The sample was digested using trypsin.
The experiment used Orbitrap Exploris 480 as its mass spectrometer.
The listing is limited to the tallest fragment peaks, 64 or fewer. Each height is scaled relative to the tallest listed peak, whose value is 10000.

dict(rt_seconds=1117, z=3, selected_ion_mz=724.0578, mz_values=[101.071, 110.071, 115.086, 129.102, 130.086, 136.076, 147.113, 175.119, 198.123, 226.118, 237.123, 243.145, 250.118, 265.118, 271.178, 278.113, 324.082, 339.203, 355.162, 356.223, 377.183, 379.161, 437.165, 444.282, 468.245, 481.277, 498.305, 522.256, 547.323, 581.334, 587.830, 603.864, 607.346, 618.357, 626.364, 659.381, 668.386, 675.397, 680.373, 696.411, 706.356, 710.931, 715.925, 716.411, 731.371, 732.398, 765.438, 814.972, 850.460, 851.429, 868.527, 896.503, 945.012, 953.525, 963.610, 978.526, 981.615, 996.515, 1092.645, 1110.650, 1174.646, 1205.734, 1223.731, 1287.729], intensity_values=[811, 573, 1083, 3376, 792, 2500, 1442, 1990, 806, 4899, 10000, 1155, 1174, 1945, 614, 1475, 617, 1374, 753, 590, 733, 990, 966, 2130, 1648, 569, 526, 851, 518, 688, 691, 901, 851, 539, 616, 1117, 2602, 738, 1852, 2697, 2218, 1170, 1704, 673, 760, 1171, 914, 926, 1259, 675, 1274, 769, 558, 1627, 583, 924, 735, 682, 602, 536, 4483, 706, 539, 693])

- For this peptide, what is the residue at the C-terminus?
  The residue is lysine (K).

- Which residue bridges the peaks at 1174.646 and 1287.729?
  Between the peaks lies a gap of 113.083, matching leucine or isoleucine (L/I), for which the residue mass is 113.084.

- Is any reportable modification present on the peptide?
  No modifications to list.

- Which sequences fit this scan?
  TYNYVNKLPVKNEYPSIK 0.99

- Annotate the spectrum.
  237.123 -> a2; 1174.646 -> y10; 129.102 -> y1-H2O; 136.076 -> imm Y; 444.282 -> y4; 265.118 -> b2; 953.525 -> y16 2+; 147.113 -> y1; 379.161 -> b3; 814.972 -> y14 2+; 978.526 -> y8; 765.438 -> y13 2+; 607.346 -> y5; 130.086 -> y1-NH3; 896.503 -> y15 2+; 731.371 -> internal PVKNEY; 377.183 -> internal NYV; 1287.729 -> y11; 587.830 -> y10 2+; 996.515 -> b8; 945.012 -> y16-NH3 2+

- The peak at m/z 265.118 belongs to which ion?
  The peak at m/z 265.118 is the ion b2, which here means the first 2 residues (TY), charge 1+.

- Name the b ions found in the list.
  b2, b3 and b8.

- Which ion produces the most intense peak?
  For m/z 237.123, the assignment is a2: the first 2 residues (TY), charge 1+, minus CO.

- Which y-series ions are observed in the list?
  y1, y4, y5, y8, y10, y11, y13, y14, y15 and y16.